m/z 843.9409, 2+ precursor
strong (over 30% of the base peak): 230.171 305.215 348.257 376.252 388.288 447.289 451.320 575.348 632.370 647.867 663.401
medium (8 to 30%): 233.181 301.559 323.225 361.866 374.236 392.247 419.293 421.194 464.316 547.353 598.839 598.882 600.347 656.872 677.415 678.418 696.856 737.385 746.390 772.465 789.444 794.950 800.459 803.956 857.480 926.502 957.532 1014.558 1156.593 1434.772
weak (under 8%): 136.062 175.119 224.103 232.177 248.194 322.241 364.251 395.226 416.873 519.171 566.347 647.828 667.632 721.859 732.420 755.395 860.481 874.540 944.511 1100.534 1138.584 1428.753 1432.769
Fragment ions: 451.320 y1 +K(tmtpro), 566.347 y2 +D, 663.401 y3 +P, 376.252 b1 +(tmtpro)-A, 447.289 b2 +A, 575.348 b3 +Q, 632.370 b4 +G, 800.459 b6 +PA, 857.480 b7 +G, 732.420 y4-H3PO4, 789.444 y5-H3PO4, 395.226 y5-H3PO4^2+, 860.481 y6-H3PO4, 957.532 y7-H3PO4, 1014.558 y8-H3PO4, 926.502 b8-H3PO4, 1138.584 b10-H3PO4, 348.257 a1, 419.293 a2, 547.353 a3, 772.465 a6, 794.950 precursor-H3PO4^2+, 305.215 cleaved tag
Shortlist:
1) (tmtpro)-AAQGPAGS(ph)PDK(tmtpro) - 99%
Modified residues: a TMTpro tag on the N-terminus, phosphorylation on S8 and a TMTpro tag on K11
Chemical formula: C57[13C]14H118N15[15N]4O25P
Precursor mass error: +2.2 ppm
Bond coverage: 9 of 10
Neutral mass: 1685.867 Da
Residues the ladder does not order: P5-A6

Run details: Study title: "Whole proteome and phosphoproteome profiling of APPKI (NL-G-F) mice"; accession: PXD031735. The sample under study is from Mus musculus. The sample: material: brain. Peptides were generated by digestion with trypsin. Precursors were fragmented using HCD; instrument: Q Exactive HF.